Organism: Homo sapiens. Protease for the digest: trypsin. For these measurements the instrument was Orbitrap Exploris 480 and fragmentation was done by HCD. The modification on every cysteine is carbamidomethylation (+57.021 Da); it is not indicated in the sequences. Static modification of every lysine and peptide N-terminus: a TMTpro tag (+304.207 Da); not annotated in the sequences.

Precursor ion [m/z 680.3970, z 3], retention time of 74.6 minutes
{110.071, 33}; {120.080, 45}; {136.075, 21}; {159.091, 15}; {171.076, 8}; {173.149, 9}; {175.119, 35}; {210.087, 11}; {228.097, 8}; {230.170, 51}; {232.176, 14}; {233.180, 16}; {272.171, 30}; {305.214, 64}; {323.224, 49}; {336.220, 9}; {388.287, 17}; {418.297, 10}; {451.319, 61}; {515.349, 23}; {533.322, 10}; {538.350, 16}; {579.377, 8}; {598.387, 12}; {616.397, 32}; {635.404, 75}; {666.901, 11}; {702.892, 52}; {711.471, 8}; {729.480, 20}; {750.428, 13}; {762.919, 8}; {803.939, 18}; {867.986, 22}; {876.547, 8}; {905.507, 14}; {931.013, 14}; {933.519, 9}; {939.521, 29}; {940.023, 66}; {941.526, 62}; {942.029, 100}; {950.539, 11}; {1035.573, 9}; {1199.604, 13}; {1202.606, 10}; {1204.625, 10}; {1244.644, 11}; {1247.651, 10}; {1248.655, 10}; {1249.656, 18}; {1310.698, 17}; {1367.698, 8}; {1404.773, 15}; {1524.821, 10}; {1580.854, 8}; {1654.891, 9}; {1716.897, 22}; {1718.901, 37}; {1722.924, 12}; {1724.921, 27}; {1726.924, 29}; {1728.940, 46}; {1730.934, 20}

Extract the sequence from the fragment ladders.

A precursor at m/z 680.3970 with charge 3+ means a neutral mass of 2038.169 Da.

y-ion ladder, read starting at the C-terminus, from H2O plus a proton (19.018):
y1 451.319: +432.301 = K(+304.21)
y2 538.350: +87.031 = S
y3 635.404: +97.054 = P
y4 750.428: +115.024 = D
y6 1035.573: +285.145 = a gap, perhaps E + R, or V + W
y8 1310.698: +275.125 = a gap, perhaps F + Q
y10 1524.821: +214.123 = a gap, perhaps L/I + T
Final y -> MH+: 514.36 = a gap, perhaps L/I + P, after taking off the terminal +304.21

b-ion ladder, read starting at the N-terminus, from a single proton (1.007):
b2 515.349: +514.342 = a gap, perhaps L/I + P, after taking off the terminal +304.21
b3 616.397: +101.048 = T
b4 729.480: +113.083 = L/I
b5 876.547: +147.067 = F
b? 1404.773: +528.226 = residues left unassigned
From the final b ion to the whole peptide (MH+ minus water): 616.39 = residues left unassigned

From b 876.547, y 1035.573 and the neutral mass: 128.06 = Q

These singly charged ions give only part of the sequence: {514.342}TLFQ{285.145}DPSK. Each L may be isoleucine.

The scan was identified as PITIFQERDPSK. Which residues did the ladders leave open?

- (+304.21)-PI: calculated 514.344, observed 514.342
- ER: calculated 285.144, observed 285.145
The peptide's calculated mass is 2038.171 Da.

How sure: secure
Explained peaks: {"120.080": "F immonium", "305.214": "cleaved tag", "451.319": "y(1)", "515.349": "b(2)", "538.350": "y(2)", "598.387": "b(3)-H2O", "616.397": "b(3)", "635.404": "y(3)", "702.892": "b(9)++", "711.471": "b(4)-H2O", "729.480": "b(4)", "750.428": "y(4)", "762.919": "y(10)++", "876.547": "b(5)", "1035.573": "y(6)", "1310.698": "y(8)", "1404.773": "b(9)", "1524.821": "y(10)"}